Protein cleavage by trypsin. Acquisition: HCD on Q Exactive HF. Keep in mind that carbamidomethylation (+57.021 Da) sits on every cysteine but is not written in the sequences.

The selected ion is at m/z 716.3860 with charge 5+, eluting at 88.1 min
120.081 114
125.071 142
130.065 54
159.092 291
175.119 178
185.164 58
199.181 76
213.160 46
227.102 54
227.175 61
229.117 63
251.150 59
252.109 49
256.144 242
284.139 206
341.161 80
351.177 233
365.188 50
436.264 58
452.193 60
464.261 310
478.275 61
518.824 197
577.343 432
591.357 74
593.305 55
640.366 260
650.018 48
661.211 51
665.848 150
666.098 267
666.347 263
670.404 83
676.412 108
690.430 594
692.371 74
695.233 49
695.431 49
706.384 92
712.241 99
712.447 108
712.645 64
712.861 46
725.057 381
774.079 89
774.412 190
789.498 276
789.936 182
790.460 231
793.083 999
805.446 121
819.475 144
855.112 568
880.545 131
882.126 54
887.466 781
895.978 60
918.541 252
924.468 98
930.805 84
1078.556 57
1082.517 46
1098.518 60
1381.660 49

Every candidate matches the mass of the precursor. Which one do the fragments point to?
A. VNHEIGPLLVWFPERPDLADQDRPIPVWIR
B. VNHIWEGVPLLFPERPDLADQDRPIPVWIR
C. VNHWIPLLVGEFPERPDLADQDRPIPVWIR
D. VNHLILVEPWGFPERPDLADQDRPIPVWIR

D, sequence VNHLILVEPWGFPERPDLADQDRPIPVWIR.

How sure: 99%
Explained peaks: imm(F) (120.081); imm(W) (159.092); y_1 (175.119); int. LV-CO (185.164); int. LI-CO (199.181); int. LV (213.160); int. EP (227.102); int. LI (227.175); int. VE (229.117); int. HL (251.150); int. NH (252.109); int. PW-CO (256.144); int. PW (284.139); int. PWG (341.161); b_3 (351.177); a_4 (436.264); b_4 (464.261); int. NHLI (478.275); y_8²⁺ (518.824); b_5 (577.343); y_10²⁺ (640.366); y_5 (670.404); b_6 (690.430); y_18³⁺ (725.057); y_19³⁺ (774.079); y_19³⁺ M+1 (774.412); b_7 (789.498); y_13²⁺ (789.936); y_20³⁺ (793.083); y_21³⁺ (855.112); y_7 (880.545); y_22³⁺ (887.466); y_15²⁺ (895.978); b_8 (918.541); y_18-NH3²⁺ (1078.556)